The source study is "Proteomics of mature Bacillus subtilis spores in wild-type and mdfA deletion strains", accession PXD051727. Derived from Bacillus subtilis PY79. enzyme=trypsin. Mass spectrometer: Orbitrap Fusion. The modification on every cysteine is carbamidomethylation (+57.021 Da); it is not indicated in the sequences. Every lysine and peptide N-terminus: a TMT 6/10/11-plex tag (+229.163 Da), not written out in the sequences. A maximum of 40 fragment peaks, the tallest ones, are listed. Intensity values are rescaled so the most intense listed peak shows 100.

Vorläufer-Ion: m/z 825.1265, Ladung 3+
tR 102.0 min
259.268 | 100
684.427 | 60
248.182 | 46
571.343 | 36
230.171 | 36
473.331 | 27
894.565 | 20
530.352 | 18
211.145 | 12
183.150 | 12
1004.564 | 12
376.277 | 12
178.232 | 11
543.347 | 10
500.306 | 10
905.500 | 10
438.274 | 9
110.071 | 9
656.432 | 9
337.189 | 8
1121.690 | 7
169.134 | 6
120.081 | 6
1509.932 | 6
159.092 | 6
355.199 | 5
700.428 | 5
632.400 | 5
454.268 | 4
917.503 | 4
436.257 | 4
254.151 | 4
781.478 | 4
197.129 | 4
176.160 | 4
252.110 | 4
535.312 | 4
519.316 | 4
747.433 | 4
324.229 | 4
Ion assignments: 376.28 is y1, 473.33 is y2, 519.32 is b3, 632.40 is b4, 747.43 is b5, 905.50 is b7, 1004.56 is b8, 120.08 is immonium F, 159.09 is immonium W, 230.17 is cleaved tag
Peptide call: FAALN[Deamidated]SAVWSGGSFIYVPK, favoured
Observed mass: 2472.358 Da